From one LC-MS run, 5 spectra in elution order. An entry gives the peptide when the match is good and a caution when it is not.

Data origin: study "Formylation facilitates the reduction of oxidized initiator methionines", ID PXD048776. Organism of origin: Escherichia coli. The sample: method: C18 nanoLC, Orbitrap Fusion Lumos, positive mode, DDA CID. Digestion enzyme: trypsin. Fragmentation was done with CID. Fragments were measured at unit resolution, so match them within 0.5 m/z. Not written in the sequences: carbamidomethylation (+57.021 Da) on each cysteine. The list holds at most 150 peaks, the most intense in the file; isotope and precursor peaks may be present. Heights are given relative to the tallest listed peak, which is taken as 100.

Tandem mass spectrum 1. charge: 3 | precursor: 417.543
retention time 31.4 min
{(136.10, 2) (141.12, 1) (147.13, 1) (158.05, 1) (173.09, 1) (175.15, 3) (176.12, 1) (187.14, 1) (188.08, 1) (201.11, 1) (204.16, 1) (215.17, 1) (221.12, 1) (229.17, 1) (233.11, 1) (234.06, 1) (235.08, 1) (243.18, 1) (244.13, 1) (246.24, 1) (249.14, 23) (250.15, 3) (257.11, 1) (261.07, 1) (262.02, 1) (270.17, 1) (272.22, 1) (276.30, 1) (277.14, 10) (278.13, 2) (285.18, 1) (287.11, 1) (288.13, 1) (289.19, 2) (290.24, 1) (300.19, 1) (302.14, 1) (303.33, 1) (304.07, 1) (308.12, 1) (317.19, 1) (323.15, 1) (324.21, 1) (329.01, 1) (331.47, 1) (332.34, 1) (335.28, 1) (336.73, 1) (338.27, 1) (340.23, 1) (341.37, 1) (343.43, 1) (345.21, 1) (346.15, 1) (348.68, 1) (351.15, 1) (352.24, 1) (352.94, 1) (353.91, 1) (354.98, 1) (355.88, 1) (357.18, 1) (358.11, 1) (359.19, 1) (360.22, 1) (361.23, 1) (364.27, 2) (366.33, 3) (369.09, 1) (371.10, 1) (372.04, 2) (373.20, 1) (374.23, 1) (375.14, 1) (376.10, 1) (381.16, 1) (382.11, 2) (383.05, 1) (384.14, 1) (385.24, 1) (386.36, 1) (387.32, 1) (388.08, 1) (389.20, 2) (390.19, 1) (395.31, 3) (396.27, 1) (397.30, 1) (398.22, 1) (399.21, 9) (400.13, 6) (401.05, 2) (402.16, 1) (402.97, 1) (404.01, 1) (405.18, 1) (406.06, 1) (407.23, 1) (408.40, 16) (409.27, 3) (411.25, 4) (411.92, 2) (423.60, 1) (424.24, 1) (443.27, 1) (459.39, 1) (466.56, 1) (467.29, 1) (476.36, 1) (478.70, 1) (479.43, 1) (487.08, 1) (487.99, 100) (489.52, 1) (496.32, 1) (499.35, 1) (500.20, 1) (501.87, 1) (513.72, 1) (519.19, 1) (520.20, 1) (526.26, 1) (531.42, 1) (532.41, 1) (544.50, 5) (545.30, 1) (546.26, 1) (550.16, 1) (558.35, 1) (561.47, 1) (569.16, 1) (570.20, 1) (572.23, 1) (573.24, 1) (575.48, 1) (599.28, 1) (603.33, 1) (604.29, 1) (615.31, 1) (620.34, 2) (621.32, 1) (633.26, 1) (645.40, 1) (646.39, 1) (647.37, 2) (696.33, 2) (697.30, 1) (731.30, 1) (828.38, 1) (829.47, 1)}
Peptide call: YIGADGAGHYVK
Certainty: 0.70
Lower-ranked matches: none of these, probability 0.30
Fragment annotation:
249.14,a2
277.14,b2
366.33,y7++
487.99,y10++

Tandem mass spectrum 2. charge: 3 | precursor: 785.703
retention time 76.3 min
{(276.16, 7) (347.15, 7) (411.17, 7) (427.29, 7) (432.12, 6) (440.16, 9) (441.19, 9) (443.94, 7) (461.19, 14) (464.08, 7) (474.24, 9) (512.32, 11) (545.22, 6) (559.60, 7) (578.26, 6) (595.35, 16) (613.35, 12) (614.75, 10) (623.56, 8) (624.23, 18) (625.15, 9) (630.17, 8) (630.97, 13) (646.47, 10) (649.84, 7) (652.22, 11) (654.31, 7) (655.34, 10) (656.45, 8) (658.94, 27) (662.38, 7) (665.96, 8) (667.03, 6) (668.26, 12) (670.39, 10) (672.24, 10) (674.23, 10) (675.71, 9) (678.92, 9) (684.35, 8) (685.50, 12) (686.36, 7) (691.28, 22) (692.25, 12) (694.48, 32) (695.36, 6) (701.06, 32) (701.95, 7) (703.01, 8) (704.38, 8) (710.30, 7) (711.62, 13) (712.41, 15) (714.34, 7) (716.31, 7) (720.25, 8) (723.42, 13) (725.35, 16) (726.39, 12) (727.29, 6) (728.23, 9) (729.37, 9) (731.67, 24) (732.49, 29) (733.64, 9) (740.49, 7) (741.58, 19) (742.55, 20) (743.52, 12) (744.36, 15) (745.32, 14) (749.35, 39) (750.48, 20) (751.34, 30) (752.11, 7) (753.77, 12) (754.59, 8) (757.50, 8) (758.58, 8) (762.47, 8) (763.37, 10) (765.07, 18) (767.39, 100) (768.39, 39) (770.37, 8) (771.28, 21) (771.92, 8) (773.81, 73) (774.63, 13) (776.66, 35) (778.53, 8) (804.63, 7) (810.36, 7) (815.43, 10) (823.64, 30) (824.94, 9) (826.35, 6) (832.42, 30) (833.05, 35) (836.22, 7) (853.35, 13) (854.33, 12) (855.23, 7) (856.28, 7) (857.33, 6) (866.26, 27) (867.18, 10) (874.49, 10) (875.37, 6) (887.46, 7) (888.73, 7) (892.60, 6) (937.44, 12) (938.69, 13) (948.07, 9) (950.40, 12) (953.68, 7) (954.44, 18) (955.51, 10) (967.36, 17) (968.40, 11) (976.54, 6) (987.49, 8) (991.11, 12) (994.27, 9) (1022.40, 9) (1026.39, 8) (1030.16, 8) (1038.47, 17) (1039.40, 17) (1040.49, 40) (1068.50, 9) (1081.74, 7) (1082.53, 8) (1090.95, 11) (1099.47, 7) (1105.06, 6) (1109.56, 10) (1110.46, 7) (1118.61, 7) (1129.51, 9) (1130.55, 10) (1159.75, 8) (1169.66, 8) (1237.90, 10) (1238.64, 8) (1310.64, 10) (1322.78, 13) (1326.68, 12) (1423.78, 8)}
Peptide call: YDANNIYLAAQYTQTYNATR isolated at M+1
Certainty: 0.50
Lower-ranked matches: YDANNIYLAAQ[Deamidated]YTQTYNATR, probability 0.20; YDAN[Deamidated]NIYLAAQYTQTYNATR, probability 0.05; YDANN[Deamidated]IYLAAQYTQTYNATR, probability 0.05; none of these, probability 0.20
Protein match: Outer membrane porin C (ompC, Q8XE41) | Taxon: Escherichia coli
Fragment annotation (first sequence):
276.16,y2
347.15,y3
461.19,y4
464.08,b4
578.26,b5
623.56,y10++
624.23,y5
625.15,y5 isotope
658.94,y11++
674.23,b6-NH3
691.28,b6
692.25,b6 isotope
694.48,y12++
701.06,b12++
725.35,y6
751.34,b13++ or y13++
815.43,b14++
832.42,y14++
853.35,y7
950.40,b8-NH3
954.44,y8
955.51,y8 isotope
967.36,b8
968.40,b8 isotope
1038.47,b9 or y18++
1099.47,y9-H2O
1109.56,b10
1110.46,b10 isotope

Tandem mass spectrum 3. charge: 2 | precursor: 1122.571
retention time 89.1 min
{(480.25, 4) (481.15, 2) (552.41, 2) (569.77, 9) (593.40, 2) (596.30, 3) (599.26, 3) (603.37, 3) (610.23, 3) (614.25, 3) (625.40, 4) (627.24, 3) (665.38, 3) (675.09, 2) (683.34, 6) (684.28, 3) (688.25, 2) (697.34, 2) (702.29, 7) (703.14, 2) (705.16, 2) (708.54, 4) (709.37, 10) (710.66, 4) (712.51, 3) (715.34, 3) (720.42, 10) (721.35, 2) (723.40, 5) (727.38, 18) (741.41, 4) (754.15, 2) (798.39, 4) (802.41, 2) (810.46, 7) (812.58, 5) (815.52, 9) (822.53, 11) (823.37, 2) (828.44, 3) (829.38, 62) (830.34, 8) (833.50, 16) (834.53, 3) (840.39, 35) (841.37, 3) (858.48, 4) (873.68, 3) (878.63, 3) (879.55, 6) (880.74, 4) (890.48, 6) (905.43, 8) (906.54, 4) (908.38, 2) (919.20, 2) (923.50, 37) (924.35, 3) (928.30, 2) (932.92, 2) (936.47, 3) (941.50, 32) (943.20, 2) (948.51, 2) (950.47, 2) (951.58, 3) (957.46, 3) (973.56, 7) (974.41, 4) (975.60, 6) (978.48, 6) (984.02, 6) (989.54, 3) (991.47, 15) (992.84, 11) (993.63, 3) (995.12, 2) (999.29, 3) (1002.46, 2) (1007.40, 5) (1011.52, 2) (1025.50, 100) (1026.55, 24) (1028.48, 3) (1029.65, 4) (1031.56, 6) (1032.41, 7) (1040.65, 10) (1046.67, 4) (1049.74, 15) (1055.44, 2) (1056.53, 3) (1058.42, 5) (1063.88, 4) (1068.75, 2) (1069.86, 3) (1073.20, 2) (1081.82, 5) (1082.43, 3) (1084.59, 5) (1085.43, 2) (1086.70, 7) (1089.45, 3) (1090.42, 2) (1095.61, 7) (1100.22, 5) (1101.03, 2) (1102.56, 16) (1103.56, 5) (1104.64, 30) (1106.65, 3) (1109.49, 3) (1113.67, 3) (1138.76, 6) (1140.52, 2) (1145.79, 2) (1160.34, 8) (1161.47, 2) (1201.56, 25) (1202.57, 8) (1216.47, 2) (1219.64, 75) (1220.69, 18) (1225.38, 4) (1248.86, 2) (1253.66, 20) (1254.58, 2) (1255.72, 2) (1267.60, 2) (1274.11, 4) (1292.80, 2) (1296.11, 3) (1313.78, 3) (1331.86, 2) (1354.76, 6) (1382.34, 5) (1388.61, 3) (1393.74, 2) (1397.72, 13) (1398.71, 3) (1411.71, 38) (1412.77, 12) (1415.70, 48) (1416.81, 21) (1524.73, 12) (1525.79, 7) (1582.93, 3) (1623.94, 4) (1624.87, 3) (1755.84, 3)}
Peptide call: EQLSYVIGTEVPVPGGEASAIQ
Certainty: 0.90
Chemical formula: C99H158N24O35 | Theoretical neutral mass: 2243.1321 Da | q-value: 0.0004 | Protein match: D-tagatose-1,6-bisphosphate aldolase subunit GatZ (gatZ, Q8X7H4) | Taxon: Escherichia coli
Fragment annotation:
702.29,b6-H2O
703.14,b6-H2O isotope
715.34,y8-NH3
720.42,b6
721.35,b6 isotope
815.52,b7-H2O
829.38,y9
830.34,y9 isotope
833.50,b7
834.53,b7 isotope
890.48,b8
973.56,b9-H2O
991.47,b9
1025.50,y11
1026.55,y11 isotope
1102.56,b10-H2O
1106.65,y12-H2O
1201.56,b11-H2O
1219.64,b11
1220.69,b11 isotope
1253.66,y13
1254.58,y13 isotope
1354.76,y14
1393.74,y15-H2O
1397.72,b13-H2O
1411.71,y15
1412.77,y15 isotope
1415.70,b13
1416.81,b13 isotope
1524.73,y16
1525.79,y16 isotope
1755.84,b17

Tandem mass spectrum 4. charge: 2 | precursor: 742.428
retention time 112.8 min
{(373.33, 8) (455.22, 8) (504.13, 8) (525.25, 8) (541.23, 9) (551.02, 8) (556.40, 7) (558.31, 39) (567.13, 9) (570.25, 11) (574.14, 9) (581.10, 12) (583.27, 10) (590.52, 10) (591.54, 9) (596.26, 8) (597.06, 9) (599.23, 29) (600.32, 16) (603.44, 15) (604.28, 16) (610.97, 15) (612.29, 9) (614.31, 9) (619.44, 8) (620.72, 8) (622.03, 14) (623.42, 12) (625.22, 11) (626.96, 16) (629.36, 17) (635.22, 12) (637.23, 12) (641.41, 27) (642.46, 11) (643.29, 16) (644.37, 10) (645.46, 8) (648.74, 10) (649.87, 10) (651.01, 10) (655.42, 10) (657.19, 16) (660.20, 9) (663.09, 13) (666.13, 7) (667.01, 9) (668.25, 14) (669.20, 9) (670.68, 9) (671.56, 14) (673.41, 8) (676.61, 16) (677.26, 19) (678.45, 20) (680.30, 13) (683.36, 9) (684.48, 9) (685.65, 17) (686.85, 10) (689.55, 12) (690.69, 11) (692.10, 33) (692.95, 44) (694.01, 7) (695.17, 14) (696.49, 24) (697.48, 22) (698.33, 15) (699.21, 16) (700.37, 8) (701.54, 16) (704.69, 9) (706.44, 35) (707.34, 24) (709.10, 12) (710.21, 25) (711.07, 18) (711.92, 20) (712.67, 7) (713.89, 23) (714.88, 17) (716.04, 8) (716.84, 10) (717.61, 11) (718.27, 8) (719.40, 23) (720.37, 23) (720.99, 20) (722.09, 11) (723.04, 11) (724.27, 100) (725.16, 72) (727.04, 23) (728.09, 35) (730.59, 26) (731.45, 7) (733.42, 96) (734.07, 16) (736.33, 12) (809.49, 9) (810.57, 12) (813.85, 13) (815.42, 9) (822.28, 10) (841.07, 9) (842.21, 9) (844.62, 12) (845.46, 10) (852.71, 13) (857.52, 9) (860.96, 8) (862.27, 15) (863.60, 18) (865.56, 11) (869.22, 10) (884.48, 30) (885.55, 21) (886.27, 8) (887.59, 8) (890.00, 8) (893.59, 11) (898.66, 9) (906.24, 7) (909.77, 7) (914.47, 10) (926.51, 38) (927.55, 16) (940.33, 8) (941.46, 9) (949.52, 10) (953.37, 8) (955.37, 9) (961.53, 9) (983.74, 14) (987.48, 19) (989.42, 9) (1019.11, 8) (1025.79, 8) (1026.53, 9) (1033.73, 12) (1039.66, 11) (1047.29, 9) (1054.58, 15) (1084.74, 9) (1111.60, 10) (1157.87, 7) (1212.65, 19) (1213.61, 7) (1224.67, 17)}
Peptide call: SAIGAGLGSLVGAGIGAL
Certainty: 0.99
Chemical formula: C65H114N18O21 | Theoretical neutral mass: 1482.8406 Da | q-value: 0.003 | Protein match: Probable lipoprotein YiaD (yiaD, P37665) | Taxon: Escherichia coli
Fragment annotation:
373.33,y4
558.31,y7
570.25,b7
733.42,prec-H2O++
809.49,b10-H2O
857.52,y10
914.47,y11
926.51,b11
927.55,b11 isotope
1054.58,b13
1084.74,y13
1111.60,b14
1212.65,y15
1213.61,y15 isotope
1224.67,b15

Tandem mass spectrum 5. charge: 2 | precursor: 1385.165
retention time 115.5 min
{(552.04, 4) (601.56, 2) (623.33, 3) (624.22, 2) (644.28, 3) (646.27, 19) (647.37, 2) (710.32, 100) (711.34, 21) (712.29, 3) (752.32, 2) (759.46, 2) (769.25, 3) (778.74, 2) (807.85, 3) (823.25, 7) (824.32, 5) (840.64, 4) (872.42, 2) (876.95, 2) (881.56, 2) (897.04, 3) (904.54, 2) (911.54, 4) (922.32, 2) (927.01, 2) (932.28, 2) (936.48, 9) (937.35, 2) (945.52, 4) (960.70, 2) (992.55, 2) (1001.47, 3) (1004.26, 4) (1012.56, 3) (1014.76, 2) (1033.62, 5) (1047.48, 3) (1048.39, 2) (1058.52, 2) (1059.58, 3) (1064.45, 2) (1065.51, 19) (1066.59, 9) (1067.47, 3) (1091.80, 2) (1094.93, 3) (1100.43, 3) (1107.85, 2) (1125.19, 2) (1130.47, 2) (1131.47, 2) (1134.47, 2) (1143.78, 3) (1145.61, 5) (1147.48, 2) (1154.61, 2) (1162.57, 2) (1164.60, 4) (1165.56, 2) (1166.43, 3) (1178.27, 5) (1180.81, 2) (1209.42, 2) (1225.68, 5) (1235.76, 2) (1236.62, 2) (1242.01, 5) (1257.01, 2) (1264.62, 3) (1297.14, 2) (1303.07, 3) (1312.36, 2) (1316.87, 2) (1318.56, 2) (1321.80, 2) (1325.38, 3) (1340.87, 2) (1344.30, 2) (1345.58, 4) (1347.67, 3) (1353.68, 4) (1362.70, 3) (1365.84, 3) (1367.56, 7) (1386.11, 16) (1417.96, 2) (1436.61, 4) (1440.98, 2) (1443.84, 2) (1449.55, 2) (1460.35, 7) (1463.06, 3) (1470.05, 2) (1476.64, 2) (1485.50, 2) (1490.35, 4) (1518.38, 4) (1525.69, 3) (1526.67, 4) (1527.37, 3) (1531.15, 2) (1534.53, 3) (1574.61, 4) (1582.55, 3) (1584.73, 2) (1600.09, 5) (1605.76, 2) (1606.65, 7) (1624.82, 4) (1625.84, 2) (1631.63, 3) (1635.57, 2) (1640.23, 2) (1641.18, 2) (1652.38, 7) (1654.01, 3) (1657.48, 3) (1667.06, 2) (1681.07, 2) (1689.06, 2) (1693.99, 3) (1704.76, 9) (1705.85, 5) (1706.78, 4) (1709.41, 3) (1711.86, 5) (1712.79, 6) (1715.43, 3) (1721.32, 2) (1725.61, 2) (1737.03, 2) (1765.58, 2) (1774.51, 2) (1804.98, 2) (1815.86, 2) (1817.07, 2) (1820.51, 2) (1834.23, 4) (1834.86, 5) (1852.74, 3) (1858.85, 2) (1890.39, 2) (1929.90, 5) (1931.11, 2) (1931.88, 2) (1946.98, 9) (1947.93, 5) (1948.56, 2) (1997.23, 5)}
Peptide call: DQIIEAVAAMSVM[Dioxidation]DVVELISAM[Oxidation]EEK
Certainty: 0.30
Lower-ranked matches: DQIIEAVAAM[Dioxidation]SVMDVVELISAM[Oxidation]EEK, probability 0.05; none of these, probability 0.65
Fragment annotation (first sequence):
623.33,y5
710.32,y6
711.34,y6 isotope
752.32,b7-NH3
911.54,b9
936.48,y8
937.35,y8 isotope
1047.48,y9-H2O
1048.39,y9-H2O isotope
1065.51,y9
1066.59,y9 isotope
1164.60,y10
1165.56,y10 isotope
1605.76,b15
1704.76,b16
1705.85,b16 isotope
1815.86,b17-H2O
1946.98,b18
1947.93,b18 isotope